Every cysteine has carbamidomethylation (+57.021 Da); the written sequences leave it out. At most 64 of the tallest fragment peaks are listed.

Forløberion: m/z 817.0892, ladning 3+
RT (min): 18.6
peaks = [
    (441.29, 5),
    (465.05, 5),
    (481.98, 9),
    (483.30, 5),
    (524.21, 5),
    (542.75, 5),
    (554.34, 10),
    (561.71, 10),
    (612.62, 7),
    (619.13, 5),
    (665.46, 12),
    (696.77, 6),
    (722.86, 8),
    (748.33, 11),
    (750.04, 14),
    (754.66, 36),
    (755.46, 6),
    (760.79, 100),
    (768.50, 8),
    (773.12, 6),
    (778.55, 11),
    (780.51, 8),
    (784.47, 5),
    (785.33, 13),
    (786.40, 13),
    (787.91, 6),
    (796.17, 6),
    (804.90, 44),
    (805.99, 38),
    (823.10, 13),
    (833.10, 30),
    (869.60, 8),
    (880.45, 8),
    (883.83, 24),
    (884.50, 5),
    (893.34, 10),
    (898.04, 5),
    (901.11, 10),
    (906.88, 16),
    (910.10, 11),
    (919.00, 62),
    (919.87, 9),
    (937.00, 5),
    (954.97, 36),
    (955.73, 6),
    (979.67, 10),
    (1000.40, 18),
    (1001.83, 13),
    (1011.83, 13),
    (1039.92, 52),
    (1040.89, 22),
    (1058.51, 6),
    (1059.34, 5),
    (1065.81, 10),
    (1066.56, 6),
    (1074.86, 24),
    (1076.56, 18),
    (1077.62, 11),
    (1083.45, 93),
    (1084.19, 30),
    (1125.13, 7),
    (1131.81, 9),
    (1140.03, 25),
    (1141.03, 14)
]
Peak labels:
| m/z | ion |
|---|---|
| 665.46 | y6 |
| 880.45 | y8 +TN |
| 979.67 | y9 +V |
| 1076.56 | y10 +P |
| 804.90 | y15++ |
| 833.10 | y16++ +G |
| 919.00 | y18++ +AT |
| 954.97 | y19++ +A |
| 1011.83 | y20++ +N |
| 1039.92 | y21++ +G |
| 1083.45 | y22++ +S |
| 1140.03 | y23++ +I |
| 760.79 | y23+++ |
| 893.34 | b19++ |
| 1000.40 | b21++ +SQ |
| 1058.51 | y10-H2O |
| 910.10 | y18-H2O++ |
| 524.21 | b6-H2O |
| 768.50 | b9-NH3 |
| 785.33 | b9 or b17++ |
| 883.83 | y17++ or b19-H2O++ |
| 1059.34 | y10-H2O isotope |
| 1077.62 | y10 isotope |
Peptide: VAISGNAATGNTTSKPVTNSQGAFR
P(correct): 0.99
Molecular formula: C102H169N33O37
Calculated mass: 2448.2357 Da
Explained intensity: 58%
Bonds covered: 13 of 24
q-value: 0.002
Protein match: Cell wall hydrolase/muramidase (acm2, F9URD9)
Position in protein: 703-727
Specificity: one end was not made by the enzyme

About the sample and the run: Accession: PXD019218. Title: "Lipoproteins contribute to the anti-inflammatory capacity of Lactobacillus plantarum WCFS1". Organism: Lactiplantibacillus plantarum WCFS1. The sample: strain: WCFS1; material: culture supernatant proteins; medium: chemically defined medium; extract: TCA precipitation, SDS-PAGE gel slices; genotype: lgt deletion mutant; fraction: gel slice 2. The peptides come from proteins digested with trypsin. The peptide ions were fragmented by CID; the mass spectrometer was LTQ Orbitrap. Fragment tolerance: 0.5 m/z.